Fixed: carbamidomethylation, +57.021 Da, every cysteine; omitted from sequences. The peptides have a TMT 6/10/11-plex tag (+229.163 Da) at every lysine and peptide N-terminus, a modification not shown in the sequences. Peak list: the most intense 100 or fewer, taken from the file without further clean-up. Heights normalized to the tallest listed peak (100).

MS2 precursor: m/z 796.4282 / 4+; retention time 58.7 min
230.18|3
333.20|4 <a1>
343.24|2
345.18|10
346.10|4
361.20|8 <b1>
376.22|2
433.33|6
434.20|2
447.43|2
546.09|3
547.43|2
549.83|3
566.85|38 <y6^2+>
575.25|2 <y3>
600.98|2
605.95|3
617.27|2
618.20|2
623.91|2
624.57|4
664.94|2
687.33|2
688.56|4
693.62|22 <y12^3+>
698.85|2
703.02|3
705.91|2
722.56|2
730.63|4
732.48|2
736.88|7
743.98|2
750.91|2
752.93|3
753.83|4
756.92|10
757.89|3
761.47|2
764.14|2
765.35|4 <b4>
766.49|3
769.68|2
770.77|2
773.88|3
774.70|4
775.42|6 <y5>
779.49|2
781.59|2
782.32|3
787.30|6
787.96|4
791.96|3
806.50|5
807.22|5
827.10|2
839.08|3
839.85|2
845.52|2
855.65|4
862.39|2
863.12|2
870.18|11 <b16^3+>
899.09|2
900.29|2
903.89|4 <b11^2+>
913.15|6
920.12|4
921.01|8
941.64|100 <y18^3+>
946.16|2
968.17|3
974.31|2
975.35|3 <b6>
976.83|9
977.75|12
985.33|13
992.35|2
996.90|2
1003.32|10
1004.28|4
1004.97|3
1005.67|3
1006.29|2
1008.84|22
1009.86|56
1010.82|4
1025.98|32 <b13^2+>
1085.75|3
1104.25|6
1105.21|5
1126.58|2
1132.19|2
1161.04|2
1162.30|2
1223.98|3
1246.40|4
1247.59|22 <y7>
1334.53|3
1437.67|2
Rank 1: MPCFPIESKEEEDKAEQAK (99%)
PTMs: only the fixed ones
Molecular formula: C128[13C]16H232N28[15N]4O43S2
Share of listed intensity explained: 41%
Bonds covered: 9 of 18
Organism: Mus musculus

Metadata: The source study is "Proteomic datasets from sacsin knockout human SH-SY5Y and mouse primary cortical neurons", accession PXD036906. Derived from Mus musculus. Enzymatic digestion was performed using trypsin. Precursors were fragmented using CID. MS2 resolution: low (0.5 m/z tolerance).